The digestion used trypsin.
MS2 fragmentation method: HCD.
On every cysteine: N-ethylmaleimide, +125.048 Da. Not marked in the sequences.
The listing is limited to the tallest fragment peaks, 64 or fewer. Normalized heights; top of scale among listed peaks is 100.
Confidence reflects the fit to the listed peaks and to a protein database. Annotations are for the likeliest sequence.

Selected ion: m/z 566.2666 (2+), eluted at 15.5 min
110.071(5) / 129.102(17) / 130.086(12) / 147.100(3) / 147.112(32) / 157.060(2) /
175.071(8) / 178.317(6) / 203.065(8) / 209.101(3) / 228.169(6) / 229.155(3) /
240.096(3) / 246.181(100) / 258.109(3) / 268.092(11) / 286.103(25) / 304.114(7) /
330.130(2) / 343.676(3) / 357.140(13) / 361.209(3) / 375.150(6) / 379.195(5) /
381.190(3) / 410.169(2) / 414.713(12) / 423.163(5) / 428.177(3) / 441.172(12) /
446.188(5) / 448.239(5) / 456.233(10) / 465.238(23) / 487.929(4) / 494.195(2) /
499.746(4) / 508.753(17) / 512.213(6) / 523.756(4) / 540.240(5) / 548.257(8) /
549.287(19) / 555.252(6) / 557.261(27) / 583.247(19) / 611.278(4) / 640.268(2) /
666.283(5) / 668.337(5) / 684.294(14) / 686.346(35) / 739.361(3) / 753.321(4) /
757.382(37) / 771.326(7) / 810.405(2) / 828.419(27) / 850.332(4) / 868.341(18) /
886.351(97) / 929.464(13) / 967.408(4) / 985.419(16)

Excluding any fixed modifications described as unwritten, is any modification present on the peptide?
No.

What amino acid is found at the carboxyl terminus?
K = lysine.

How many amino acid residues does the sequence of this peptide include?
Length: 11 residues.

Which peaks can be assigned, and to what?
147.11  y1
246.18  y2
361.21  y3
448.24  y4
549.29  y5
686.35  y6
343.68  y6²⁺
757.38  y7
379.20  y7²⁺
828.42  y8
414.71  y8²⁺
929.46  y9
465.24  y9²⁺
508.75  y10²⁺
203.07  b2
304.11  b3
375.15  b4
446.19  b5
583.25  b6
684.29  b7
771.33  b8
886.35  b9
985.42  b10
129.10  y1-H2O
130.09  y1-NH3
228.17  y2-H2O
229.16  y2-NH3
668.34  y6-H2O
810.41  y8-H2O
456.23  y9-H2O²⁺
499.75  y10-H2O²⁺
286.10  b3-H2O
357.14  b4-H2O
428.18  b5-H2O
666.28  b7-H2O
753.32  b8-H2O
868.34  b9-H2O
967.41  b10-H2O
175.07  a2
555.25  a6
557.26  p-H2O²⁺
209.10  AH internal
381.19  TAAH internal
441.17  HTSD internal
110.07  immonium H

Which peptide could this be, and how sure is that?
{"DSTAAHTSDVK": 0.99}

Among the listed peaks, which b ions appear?
b2, b3, b4, b5, b6, b7, b8, b9 and b10.

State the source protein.
Pyridoxal phosphate phosphatase PHOSPHO2 (Rt10032_c04g1740, A0A511KBH6, Rhodotorula toruloides), residues 245 to 255 (not unique: other genes encoding it, 2).